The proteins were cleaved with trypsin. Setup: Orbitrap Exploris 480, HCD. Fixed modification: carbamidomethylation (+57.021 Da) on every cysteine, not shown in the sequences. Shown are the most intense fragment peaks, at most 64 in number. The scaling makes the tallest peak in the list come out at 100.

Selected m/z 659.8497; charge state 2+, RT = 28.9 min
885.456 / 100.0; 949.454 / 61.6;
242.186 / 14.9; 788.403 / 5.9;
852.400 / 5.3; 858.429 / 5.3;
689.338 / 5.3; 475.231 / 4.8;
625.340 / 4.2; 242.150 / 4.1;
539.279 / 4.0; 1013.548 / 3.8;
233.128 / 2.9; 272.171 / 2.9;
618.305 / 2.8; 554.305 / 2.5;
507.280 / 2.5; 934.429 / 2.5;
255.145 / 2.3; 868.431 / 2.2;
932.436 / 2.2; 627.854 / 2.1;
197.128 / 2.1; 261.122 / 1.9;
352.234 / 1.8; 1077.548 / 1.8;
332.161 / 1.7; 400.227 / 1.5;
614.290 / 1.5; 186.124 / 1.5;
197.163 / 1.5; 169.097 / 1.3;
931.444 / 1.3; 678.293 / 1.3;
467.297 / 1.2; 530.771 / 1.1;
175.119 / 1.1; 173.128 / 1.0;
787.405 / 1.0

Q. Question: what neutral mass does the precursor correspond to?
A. 1317.685 Da, which is the difference m/z − 1.00728 multiplied by 2.

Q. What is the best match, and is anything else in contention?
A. GALKPYAAM(ox)QPR [99%]

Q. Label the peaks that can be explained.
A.
175.12: y1
242.15: b3
255.15: y2-NH3
272.17: y2
332.16: internal-PYA
352.23: b4-H2O
400.23: y3
467.30: b5
475.23: y8 2+
507.28: y9-CH4SO 2+
539.28: y9 2+
554.31: y5-CH4SO
618.31: y5
625.34: y6-CH4SO
627.85: parent-CH4SO 2+
678.29: internal-PYAAM(ox)Q
689.34: y6
788.40: y7-CH4SO
852.40: y7
885.46: y8-CH4SO
932.44: y8-NH3
949.45: y8
1013.55: y9-CH4SO
1077.55: y9